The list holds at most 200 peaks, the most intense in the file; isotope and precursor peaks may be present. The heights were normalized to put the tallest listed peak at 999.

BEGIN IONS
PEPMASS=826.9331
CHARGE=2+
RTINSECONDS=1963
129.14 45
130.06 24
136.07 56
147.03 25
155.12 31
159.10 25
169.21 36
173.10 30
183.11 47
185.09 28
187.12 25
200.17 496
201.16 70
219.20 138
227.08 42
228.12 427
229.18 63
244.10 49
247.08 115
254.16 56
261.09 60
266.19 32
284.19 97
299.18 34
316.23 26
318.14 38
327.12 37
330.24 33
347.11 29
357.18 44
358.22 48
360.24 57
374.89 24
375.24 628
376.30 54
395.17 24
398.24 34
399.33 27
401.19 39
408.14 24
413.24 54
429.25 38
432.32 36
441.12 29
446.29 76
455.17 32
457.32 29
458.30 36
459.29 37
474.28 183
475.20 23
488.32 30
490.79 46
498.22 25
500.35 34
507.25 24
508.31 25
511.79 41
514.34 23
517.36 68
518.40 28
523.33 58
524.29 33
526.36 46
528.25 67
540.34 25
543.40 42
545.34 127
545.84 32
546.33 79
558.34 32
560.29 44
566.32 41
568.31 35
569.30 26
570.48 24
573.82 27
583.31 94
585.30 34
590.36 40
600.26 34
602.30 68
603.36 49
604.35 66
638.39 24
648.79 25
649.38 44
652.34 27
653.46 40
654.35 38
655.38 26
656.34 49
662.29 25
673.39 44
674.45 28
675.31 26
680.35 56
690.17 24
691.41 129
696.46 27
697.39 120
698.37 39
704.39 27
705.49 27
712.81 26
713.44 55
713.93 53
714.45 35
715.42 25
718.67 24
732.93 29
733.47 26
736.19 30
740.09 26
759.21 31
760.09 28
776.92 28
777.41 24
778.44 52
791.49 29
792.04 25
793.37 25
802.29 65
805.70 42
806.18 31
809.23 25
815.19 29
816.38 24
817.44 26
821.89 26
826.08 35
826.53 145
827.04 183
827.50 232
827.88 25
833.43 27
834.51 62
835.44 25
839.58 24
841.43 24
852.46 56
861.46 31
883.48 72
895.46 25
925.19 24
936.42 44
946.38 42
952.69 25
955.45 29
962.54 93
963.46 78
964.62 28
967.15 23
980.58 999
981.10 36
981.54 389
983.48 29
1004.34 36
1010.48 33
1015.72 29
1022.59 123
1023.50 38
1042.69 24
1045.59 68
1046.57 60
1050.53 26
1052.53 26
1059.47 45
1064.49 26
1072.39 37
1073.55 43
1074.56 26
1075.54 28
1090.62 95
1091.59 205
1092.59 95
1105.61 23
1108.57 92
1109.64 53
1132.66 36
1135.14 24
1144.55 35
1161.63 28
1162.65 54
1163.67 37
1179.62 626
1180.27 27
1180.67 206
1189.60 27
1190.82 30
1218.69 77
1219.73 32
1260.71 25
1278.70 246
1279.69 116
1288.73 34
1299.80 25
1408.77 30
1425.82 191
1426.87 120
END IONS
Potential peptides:
- NIFVAQPWNGLEHK: 99%
Modified residues: none | Elemental formula: C77H113N21O20 | Mass error: +2.8 ppm | Share of listed intensity explained: 46% | Cleavages seen: 11 of 13 | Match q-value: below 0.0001 | Protein's organism: Nitrosopumilus maritimus
Fragment assignments:
y1-H2O 129.14
imm. W 159.10
a2 200.17
b2 228.12
y2-H2O 266.19
y2 284.19
b3-H2O 357.18
b3-NH3 358.22
b3 375.24
b3 iso1 376.30
y3 413.24
a4 446.29
b4-NH3 457.32
b4 474.28
b4 iso1 475.20
y4-H2O 508.31
a5 517.36
y4 526.36
b5 545.34
y5 583.31
b6-NH3 656.34
b6 673.39
y6 697.39
y6 iso1 698.37
y7 883.48
y8-H2O 962.54
y8 980.58
b9-H2O 1052.53
y9-H2O 1090.62
y9-NH3 1091.59
y9-NH3 iso1 1092.59
y9 1108.57
y10-H2O 1161.63
y10 1179.62
y11-H2O 1260.71
y11 1278.70
y11 iso1 1279.69
y12-NH3 1408.77
y12 1425.82
y12 iso1 1426.87

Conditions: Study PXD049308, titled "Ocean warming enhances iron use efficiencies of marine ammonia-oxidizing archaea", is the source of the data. The sample under study is from Nitrosopumilus maritimus SCM1. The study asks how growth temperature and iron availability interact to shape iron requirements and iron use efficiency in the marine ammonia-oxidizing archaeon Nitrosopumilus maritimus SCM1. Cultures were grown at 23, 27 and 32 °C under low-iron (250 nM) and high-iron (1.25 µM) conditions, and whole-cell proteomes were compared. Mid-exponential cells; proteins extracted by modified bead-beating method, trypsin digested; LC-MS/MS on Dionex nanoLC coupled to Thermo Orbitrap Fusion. Sample details: strain: SCM1; material: whole cells; medium: trace metal clean medium with 1 mM ammonia. The proteins were cleaved with trypsin. Run on Orbitrap Fusion. Fragments were measured at unit resolution, so match them within 0.5 m/z.